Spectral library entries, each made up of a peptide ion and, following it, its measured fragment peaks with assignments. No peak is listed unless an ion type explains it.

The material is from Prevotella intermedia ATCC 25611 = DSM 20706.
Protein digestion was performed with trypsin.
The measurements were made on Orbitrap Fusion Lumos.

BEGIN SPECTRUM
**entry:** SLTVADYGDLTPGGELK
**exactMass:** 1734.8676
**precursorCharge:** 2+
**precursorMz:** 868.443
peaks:
* 129.10 -> 17 <y1-H2O>
* 136.08 -> 9 <immonium Y>
* 173.13 -> 57 <a2>
* 201.12 -> 35 <b2>
* 284.16 -> 42 <b3-H2O>
* 302.17 -> 25 <b3>
* 341.15 -> 17 <internal-PGGE>
* 383.23 -> 19 <b4-H2O>
* 600.34 -> 100 <y6>
* 701.38 -> 24 <y7>
* 986.52 -> 28 <y10>
* 1149.58 -> 14 <y11>
* 1264.60 -> 18 <y12>
* 1335.64 -> 39 <y13>
END SPECTRUM
Match probability: 99%

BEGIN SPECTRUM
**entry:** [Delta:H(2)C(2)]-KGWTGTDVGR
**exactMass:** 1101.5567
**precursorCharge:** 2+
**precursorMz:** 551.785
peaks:
* 84.08 -> 46 <immonium K-NH3>
* 127.12 -> 26 <a1>
* 155.12 -> 59 <b1>
* 175.12 -> 33 <y1>
* 212.14 -> 15 <b2>
* 331.21 -> 80 <y3>
* 543.28 -> 100 <parent-NH3²⁺>
* 604.31 -> 41 <y6>
* 705.36 -> 56 <y7>
* 772.37 -> 21 <b7>
* 891.44 -> 30 <y8>
* 948.46 -> 64 <y9>
END SPECTRUM
Match probability: 90%

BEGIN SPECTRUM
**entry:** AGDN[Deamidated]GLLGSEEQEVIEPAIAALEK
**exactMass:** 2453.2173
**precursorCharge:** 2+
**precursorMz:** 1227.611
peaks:
* 147.11 -> 13 <y1>
* 169.10 -> 9 <internal-PA>
* 256.16 -> 7 <internal-AIA>
* 258.11 -> 8 <internal-EQ>
* 258.14 -> 20 <y2-H2O>
* 276.16 -> 8 <y2>
* 282.18 -> 17 <internal-PAI>
* 286.14 -> 20 <internal-N[Deamidated]GL>
* 353.22 -> 17 <internal-PAIA>
* 357.18 -> 16 <internal-QEV>
* 389.24 -> 19 <y3>
* 424.25 -> 22 <internal-PAIAA>
* 460.28 -> 32 <y4>
* 470.26 -> 7 <internal-QEVI>
* 501.23 -> 14 <a6>
* 511.21 -> 10 <b6-H2O>
* 529.22 -> 16 <b6>
* 531.31 -> 42 <y5>
* 537.34 -> 12 <internal-PAIAAL>
* 614.31 -> 8 <a7>
* 624.30 -> 8 <b7-H2O>
* 642.31 -> 8 <b7>
* 644.40 -> 13 <y6>
* 812.49 -> 100 <y8>
* 941.53 -> 35 <y9>
* 1054.61 -> 30 <y10>
* 1153.68 -> 21 <y11>
* 1282.71 -> 10 <y12>
* 1539.82 -> 7 <y14>
* 1812.92 -> 10 <y17>
* 1813.92 -> 14 <y17 M+1>
END SPECTRUM
Match probability: 90%